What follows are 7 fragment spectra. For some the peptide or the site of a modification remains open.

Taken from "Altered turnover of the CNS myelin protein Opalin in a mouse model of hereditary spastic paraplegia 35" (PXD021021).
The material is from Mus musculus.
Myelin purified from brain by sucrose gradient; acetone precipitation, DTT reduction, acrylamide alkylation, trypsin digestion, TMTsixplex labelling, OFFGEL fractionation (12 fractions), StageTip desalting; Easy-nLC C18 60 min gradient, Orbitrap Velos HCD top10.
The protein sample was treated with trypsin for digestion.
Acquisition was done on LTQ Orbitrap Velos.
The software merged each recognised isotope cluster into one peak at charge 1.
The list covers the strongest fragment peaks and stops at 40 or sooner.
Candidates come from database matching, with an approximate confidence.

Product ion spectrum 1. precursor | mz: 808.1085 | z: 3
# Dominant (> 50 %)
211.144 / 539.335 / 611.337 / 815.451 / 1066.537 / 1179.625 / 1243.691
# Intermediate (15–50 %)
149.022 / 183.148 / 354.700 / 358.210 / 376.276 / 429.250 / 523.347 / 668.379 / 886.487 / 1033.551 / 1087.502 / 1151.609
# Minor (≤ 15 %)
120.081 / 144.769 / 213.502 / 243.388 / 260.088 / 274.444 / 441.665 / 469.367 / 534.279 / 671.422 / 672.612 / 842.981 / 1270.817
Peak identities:
* 120.081 = F immonium
* 183.148 = internal LP-28
* 211.144 = internal LP
* 260.088 = internal SN[+0.9840]G
* 358.210 = internal PLF
* 376.276 = y1
* 429.250 = internal PLFA
* 539.335 = y2
* 611.337 = b3
* 668.379 = y3
* 815.451 = y4
* 886.487 = y5
* 1033.551 = y6
* 1066.537 = b8
* 1179.625 = b9
* 1243.691 = y8
Rank 1: [+229.1629]-YAFPVSN[+0.9840]GLPLFAFEYK[+229.1629] - 0.90
Modifications: a TMT 6/10/11-plex tag on the N-terminus, deamidation on N7 and a TMT 6/10/11-plex tag on K17
Chemical formula: C114[13C]8H174N20[15N]2O29
Precursor mass error: +0.4 ppm
Cleavages seen: 9 of 16
Observed mass: 2421.304 Da

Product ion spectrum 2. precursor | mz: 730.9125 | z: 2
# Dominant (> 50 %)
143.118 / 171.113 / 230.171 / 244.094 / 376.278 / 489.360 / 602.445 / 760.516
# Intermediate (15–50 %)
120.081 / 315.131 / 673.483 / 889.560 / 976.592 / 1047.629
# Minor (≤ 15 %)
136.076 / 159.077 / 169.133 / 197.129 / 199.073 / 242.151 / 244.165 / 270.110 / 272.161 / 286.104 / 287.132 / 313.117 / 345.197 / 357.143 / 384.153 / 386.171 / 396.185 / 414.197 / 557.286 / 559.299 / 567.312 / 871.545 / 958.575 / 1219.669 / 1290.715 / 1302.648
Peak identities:
* 143.118 = a2
* 159.077 = internal AS
* 171.113 = b2
* 230.171 = cleaved tag
* 242.151 = b3
* 244.094 = internal AGD
* 272.161 = internal SAL
* 315.131 = internal AGDA
* 376.278 = y1
* 396.185 = b5-18
* 414.197 = b5
* 489.360 = y2
* 602.445 = y3
* 673.483 = y4
* 760.516 = y5
* 871.545 = y6-18
* 889.560 = y6
* 958.575 = y7-18
* 976.592 = y7
* 1047.629 = y8
* 1219.669 = y10
* 1290.715 = y11
Rank 1: AVAGDASESALLK[+229.1629] - 0.99
Modifications: a TMT 6/10/11-plex tag on K13
Chemical formula: C60[13C]4H110N15[15N]O22
Precursor mass error: +1.3 ppm
Cleavages seen: 10 of 12
Observed mass: 1459.810 Da

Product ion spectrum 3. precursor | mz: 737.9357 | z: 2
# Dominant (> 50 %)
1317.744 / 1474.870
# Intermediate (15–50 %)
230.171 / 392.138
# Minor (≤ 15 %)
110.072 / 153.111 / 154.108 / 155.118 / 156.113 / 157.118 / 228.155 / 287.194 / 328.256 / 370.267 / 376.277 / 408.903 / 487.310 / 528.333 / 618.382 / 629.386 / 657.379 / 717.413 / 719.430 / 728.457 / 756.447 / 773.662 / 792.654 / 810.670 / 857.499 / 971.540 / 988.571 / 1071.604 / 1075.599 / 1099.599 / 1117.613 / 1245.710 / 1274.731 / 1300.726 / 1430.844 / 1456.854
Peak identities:
* 230.171 = cleaved tag
* 376.277 = y1
* 487.310 = b2
* 618.382 = y3
* 728.457 = b4
* 857.499 = b5
* 971.540 = b6
* 988.571 = y6
* 1071.604 = a7
* 1099.599 = b7
* 1117.613 = y7
* 1474.870 = prec
Rank 1: K[+229.1629]EIQENQK[+229.1629] - 0.60; alternatively [+229.1629]-KEIQENQK[+229.1629] - 0.25
Observed mass: 1473.857 Da

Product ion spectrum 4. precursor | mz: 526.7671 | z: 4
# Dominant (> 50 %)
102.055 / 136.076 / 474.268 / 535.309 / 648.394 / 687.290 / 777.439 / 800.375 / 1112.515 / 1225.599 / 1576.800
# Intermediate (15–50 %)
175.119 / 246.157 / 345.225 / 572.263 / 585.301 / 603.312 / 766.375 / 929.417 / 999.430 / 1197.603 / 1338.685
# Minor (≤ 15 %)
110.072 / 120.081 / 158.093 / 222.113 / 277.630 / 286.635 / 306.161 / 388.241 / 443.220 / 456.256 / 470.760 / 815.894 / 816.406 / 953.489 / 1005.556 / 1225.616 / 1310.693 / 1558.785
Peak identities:
* 102.055 = E immonium
* 110.072 = H immonium
* 120.081 = F immonium
* 136.076 = Y immonium
* 158.093 = a2
* 175.119 = y1
* 246.157 = y2
* 345.225 = y3
* 456.256 = y4-18
* 474.268 = y4
* 585.301 = y5-18
* 603.312 = y5
* 766.375 = y6
* 815.894 = b13^2
* 999.430 = b8
* 1112.515 = b9
* 1197.603 = a10
* 1225.599 = b10
* 1310.693 = a11
* 1338.685 = b11
Rank 1: NAEFDRHELLIYEEVAR - 0.99
Modifications: none
Chemical formula: C93H142N26O30
Precursor mass error: +0.4 ppm
Cleavages seen: 9 of 16
Observed mass: 2103.039 Da

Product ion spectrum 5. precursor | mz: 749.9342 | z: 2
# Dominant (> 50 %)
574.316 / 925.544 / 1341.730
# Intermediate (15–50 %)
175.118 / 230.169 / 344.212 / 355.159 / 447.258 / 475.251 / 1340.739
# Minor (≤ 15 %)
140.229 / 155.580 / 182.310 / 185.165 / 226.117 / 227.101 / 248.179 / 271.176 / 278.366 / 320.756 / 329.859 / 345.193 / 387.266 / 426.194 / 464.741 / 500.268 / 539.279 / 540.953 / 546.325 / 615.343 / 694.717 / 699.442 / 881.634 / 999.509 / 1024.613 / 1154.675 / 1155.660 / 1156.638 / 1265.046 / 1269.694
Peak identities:
* 175.118 = y1
* 227.101 = internal PQ[+0.9840]
* 230.169 = cleaved tag
* 271.176 = y2-17
* 344.212 = b1
* 355.159 = internal PQ[+0.9840]Q
* 387.266 = y3
* 426.194 = internal PQ[+0.9840]QA
* 447.258 = a2
* 475.251 = b2
* 539.279 = internal PQ[+0.9840]QAL
* 546.325 = a3
* 574.316 = b3
* 699.442 = y6
* 925.544 = y8
* 999.509 = b7
* 1024.613 = y9
* 1155.660 = y10
Rank 1: [+229.1629]-NMVPQ[+0.9840]QALVIR - 0.80; alternatively [+229.1629]-NMVPQQ[+0.9840]ALVIR - 0.15
Observed mass: 1497.854 Da

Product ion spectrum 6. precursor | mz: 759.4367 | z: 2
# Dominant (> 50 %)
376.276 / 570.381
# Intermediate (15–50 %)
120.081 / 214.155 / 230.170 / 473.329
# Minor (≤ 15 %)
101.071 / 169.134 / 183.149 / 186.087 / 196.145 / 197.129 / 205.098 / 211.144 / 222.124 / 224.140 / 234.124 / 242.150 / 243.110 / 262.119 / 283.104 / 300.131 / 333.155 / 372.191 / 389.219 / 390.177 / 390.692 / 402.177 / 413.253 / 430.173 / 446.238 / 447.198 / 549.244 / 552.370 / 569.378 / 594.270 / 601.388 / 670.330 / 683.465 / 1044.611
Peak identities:
* 101.071 = a1
* 120.081 = F immonium
* 183.149 = internal IP-28
* 186.087 = internal GQ
* 205.098 = internal FG
* 211.144 = internal IP
* 214.155 = a2
* 224.140 = b2-18
* 230.170 = cleaved tag
* 234.124 = internal NF-28
* 242.150 = b2
* 243.110 = internal QN
* 262.119 = internal NF
* 300.131 = internal GQN
* 333.155 = internal FGQ
* 372.191 = b3-17
* 376.276 = y1
* 389.219 = b3
* 390.177 = internal QNF
* 446.238 = b4
* 447.198 = internal FGQN
* 473.329 = y2
* 552.370 = y3-18
* 570.381 = y3
* 670.330 = b6-18
* 683.465 = y4
Rank 1: QIFGQNFIPPK[+229.1629] - 0.99
Modifications: a TMT 6/10/11-plex tag on K11
Chemical formula: C70[13C]4H113N16[15N]O17
Precursor mass error: -1.1 ppm
Cleavages seen: 7 of 10
Observed mass: 1516.859 Da

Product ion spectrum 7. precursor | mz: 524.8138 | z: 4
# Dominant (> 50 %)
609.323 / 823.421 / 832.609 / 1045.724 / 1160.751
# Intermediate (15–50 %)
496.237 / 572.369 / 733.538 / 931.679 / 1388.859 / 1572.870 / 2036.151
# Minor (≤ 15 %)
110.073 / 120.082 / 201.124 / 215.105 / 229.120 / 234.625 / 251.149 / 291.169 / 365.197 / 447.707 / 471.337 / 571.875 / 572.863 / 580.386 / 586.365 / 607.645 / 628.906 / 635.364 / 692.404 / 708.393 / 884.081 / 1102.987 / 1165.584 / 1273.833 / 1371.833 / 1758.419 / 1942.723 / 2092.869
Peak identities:
* 110.073 = H immonium
* 201.124 = internal DL-28
* 215.105 = internal VD
* 229.120 = internal DL
* 251.149 = b2
* 365.197 = b3
* 496.237 = b4
* 571.875 = y6-18^2
* 572.369 = y6-17^2
* 609.323 = b5
* 628.906 = y7-17^2
* 708.393 = b6
* 733.538 = y2
* 823.421 = b7
* 832.609 = y3
* 931.679 = y4
* 1045.724 = y5
* 1160.751 = y6
* 1165.584 = b10
* 1273.833 = y7
* 1371.833 = y8-17
* 1388.859 = y8
Rank 1: LHNMIVDLDNVVK[+229.1629]K[+229.1629] - 0.99
Modifications: a TMT 6/10/11-plex tag on K13 and a TMT 6/10/11-plex tag on K14
Chemical formula: C88[13C]8H164N22[15N]2O25S
Precursor mass error: +1.5 ppm
Cleavages seen: 11 of 13
Observed mass: 2095.226 Da